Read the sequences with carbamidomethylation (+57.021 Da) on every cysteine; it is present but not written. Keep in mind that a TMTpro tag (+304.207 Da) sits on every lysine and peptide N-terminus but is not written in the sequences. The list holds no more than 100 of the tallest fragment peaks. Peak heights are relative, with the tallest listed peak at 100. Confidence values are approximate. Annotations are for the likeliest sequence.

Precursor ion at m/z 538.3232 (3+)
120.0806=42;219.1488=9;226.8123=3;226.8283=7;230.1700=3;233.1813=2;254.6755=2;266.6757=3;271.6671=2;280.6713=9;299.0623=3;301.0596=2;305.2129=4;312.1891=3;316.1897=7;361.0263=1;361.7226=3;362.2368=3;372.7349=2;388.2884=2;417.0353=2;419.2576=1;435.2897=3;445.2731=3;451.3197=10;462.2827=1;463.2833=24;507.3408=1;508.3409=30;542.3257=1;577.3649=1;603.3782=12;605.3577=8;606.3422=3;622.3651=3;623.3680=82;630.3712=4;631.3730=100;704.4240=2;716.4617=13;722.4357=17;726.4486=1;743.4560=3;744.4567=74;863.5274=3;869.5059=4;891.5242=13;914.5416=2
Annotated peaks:
m/z 120.0806: F immonium
m/z 254.6755: y2++
m/z 305.2129: intact tag
m/z 312.1891: y3++
m/z 361.7226: y4++
m/z 362.2368: b1+
m/z 435.2897: a2+
m/z 445.2731: b2-H2O+
m/z 451.3197: y1+
m/z 463.2833: b2+
m/z 508.3409: y2+
m/z 542.3257: b3-H2O+
m/z 603.3782: a4+
m/z 605.3577: y3-H2O+
m/z 606.3422: y3-NH3+
m/z 623.3680: y3+
m/z 631.3730: b4+
m/z 704.4240: y4-H2O+
m/z 716.4617: a5+
m/z 722.4357: y4+
m/z 726.4486: b5-H2O+
m/z 744.4567: b5+
m/z 863.5274: a6+
m/z 869.5059: y5+
m/z 891.5242: b6+
Matches: {"GTPAIFVN[Deamidated]GK": "99%"}
Mods: deamidation on N8
Chemical formula: C62[13C]14H123N13[15N]4O20
Calculated mass: 1611.9481 Da
Mass error: -0.2 ppm
Share of listed intensity explained: 86%
Residues the ladder does not order: P3-A4

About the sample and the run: Protein cleavage by trypsin. Instrument used: Orbitrap Fusion Lumos.